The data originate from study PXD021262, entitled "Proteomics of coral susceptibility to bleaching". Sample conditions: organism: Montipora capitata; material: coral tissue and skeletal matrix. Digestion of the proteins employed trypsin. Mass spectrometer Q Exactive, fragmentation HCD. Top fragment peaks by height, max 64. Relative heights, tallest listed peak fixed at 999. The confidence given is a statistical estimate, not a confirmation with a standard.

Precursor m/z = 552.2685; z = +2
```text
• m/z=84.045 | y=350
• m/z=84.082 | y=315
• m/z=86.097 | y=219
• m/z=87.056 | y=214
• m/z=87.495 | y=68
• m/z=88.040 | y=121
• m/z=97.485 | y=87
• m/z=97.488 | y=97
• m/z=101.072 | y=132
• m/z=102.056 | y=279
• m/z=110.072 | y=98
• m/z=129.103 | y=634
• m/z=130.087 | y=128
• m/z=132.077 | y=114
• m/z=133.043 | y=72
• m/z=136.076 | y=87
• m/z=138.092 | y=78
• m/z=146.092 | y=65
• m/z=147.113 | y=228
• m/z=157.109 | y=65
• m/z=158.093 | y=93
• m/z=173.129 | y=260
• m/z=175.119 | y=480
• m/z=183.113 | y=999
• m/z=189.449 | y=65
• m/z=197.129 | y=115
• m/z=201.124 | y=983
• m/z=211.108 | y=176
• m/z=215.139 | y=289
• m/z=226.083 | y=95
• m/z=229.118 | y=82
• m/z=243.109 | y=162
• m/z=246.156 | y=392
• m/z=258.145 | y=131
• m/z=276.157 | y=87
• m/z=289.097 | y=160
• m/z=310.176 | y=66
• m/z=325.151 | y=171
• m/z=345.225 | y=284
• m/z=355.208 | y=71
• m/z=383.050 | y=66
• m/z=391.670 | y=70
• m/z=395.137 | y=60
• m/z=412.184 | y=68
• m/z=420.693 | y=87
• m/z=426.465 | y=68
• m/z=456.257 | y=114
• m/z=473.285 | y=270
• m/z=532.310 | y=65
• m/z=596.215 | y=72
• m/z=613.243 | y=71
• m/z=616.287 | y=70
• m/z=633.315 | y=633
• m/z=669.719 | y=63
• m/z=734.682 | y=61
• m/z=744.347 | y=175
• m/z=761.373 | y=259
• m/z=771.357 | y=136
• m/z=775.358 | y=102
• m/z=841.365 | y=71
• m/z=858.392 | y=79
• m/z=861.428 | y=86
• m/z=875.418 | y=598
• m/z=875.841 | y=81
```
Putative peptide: EVNQC[Carbamidomethyl]QVAR, probability 0.99
Theoretical neutral mass: 1102.5189 Da
Error: +3.2 ppm
Share of listed intensity explained: 52%
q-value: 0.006
Precursor neutral mass: 1102.522 Da
Order not shown by the fragments: E1-V2
Peak labels:
84.045 immonium E-H2O
87.056 immonium N
101.072 immonium Q
102.056 a1+
133.043 immonium C(cam)
157.109 y1-H2O+
158.093 y1-NH3+
175.119 y1+
201.124 a2+
211.108 b2-H2O+
229.118 b2+
243.109 int. NQ
246.156 y2+
289.097 int. QC[Carbamidomethyl]
325.151 b3-H2O+
345.225 y3+
456.257 y4-NH3+
473.285 y4+
613.243 b5-H2O+
616.287 y5-NH3+
633.315 y5+
744.347 y6-NH3+
761.373 y6+
875.418 y7+